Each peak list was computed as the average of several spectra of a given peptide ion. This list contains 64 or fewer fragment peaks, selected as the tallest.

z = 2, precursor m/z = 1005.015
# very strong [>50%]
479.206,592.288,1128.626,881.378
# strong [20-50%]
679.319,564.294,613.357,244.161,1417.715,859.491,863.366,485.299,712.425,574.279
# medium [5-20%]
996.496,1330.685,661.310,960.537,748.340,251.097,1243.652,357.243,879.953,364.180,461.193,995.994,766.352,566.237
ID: SYLDISSDPATFVQGAIPK
Confidence: very strong, 99%
Molecular formula: C91H141N21O30
Intensity explained: 99%
Bonds covered: 14 of 18
Residues whose order the peaks leave open: S1-Y2, P9-A10, G15-A16, P18-K19
Fragment annotation:
  244.161 y2+
  357.243 y3+
  485.299 y5+
  613.357 y6+
  712.425 y7+
  859.491 y8+
  960.537 y9+
  1128.626 y11+
  1243.652 y12+
  1330.685 y13+
  1417.715 y14+
  879.953 y17++
  251.097 b2+
  364.180 b3+
  479.206 b4+
  592.288 b5+
  679.319 b6+
  766.352 b7+
  881.378 b8+
  461.193 b4-H2O+
  574.279 b5-H2O+
  661.310 b6-H2O+
  748.340 b7-H2O+
  863.366 b8-H2O+
  564.294 a5+
  995.994 prec-H2O++
  996.496 prec-NH3++

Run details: The sample was taken from Zea mays. How were the ions fragmented? By CID.